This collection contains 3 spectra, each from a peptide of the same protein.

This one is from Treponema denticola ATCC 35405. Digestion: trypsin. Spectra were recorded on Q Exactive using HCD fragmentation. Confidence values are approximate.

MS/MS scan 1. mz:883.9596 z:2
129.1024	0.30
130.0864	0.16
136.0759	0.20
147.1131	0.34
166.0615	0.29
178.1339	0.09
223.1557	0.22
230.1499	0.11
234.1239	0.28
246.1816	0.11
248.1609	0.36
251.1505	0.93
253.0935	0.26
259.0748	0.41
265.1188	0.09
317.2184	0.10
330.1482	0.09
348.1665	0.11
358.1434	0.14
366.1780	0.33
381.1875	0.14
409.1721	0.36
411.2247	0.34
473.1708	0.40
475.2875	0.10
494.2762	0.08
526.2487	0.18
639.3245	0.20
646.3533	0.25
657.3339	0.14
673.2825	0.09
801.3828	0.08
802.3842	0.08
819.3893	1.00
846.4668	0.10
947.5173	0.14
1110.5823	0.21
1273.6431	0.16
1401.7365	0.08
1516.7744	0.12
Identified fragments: 147.1131 is y1, 246.1816 is y2, 317.2184 is y3, 475.2875 is y5, 646.3533 is y7, 846.4668 is y9, 947.5173 is y10, 1110.5823 is y11, 1273.6431 is y12, 1401.7365 is y13, 1516.7744 is y14, 251.1505 is b2, 366.1780 is b3, 494.2762 is b4, 657.3339 is b5, 129.1024 is y1-H2O, 130.0864 is y1-NH3, 348.1665 is b3-H2O, 639.3245 is b5-H2O, 802.3842 is b6-H2O, 223.1557 is a2, 253.0935 is int HD, 265.1188 is int YT, 381.1875 is int HDK, 136.0759 is immonium Y
Peptide: LHDKYYTTVGNGTAVK, 99%

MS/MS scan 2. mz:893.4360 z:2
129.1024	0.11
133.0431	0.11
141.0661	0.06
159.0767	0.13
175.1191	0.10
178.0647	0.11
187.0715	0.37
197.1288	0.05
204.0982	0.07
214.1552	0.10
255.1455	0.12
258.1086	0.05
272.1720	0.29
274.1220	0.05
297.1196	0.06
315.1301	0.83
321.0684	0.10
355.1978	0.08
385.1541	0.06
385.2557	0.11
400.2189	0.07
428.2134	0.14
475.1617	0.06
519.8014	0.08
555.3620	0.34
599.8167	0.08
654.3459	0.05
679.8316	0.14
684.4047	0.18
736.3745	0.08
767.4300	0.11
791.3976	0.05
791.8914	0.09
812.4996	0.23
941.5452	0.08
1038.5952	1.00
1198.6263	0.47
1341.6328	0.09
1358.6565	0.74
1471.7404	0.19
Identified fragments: 175.1191 is y1, 272.1720 is y2, 385.2557 is y3, 555.3620 is y5, 684.4047 is y6, 812.4996 is y7, 941.5452 is y8, 1038.5952 is y9, 519.8014 is y9++, 1198.6263 is y10, 599.8167 is y10++, 1358.6565 is y11, 679.8316 is y11++, 1471.7404 is y12, 736.3745 is y12++, 187.0715 is b2, 315.1301 is b3, 428.2134 is b4, 255.1455 is y2-NH3, 1341.6328 is y11-NH3, 791.3976 is y13-H2O++, 791.8914 is y13-NH3++, 297.1196 is b3-H2O, 159.0767 is a2, 400.2189 is a4, 258.1086 is int EQ, 274.1220 is int IC[+57.0215], 321.0684 is int C[+57.0215]C[+57.0215], 355.1978 is int PEK, 654.3459 is int PEKEGL, 133.0431 is immonium C(cam)
Peptide: GEQIC[+57.0215]C[+57.0215]PEKEGLLPR, 99%

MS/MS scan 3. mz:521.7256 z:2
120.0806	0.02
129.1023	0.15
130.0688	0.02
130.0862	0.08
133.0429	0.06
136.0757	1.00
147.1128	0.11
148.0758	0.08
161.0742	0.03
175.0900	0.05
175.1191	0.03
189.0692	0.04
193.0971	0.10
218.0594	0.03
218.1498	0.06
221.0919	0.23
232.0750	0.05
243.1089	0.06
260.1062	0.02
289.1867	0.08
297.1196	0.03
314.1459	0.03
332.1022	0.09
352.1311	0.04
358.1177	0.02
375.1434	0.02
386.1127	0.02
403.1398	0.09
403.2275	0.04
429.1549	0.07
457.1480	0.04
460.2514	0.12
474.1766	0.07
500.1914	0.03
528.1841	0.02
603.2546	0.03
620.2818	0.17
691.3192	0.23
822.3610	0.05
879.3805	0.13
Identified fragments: 147.1128 is y1, 218.1498 is y2, 289.1867 is y3, 403.2275 is y4, 460.2514 is y5, 620.2818 is y6, 691.3192 is y7, 822.3610 is y8, 879.3805 is y9, 221.0919 is b2, 352.1311 is b3, 129.1023 is y1-H2O, 130.0862 is y1-NH3, 603.2546 is y6-NH3, 193.0971 is a2, 161.0742 is int GM-CO, 189.0692 is int GM, 218.0594 is int C[+57.0215]G, 232.0750 is int AC[+57.0215], 243.1089 is int GNA, 260.1062 is int GMA, 314.1459 is int GNAA, 332.1022 is int C[+57.0215]GN, 403.1398 is int AC[+57.0215]GN, 133.0429 is immonium C(cam), 136.0757 is immonium Y
Peptide: YGMAC[+57.0215]GNAAK, 99%

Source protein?
Glycine reductase complex selenoprotein GrdB2 (grdB-2, Q73KU8).

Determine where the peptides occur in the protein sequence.
YGMACGNAAK (94-103), GEQICCPEKEGLLPR (159-173), LHDKYYTTVGNGTAVK (306-321).

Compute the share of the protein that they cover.
10%, that is 41 of 431 residues.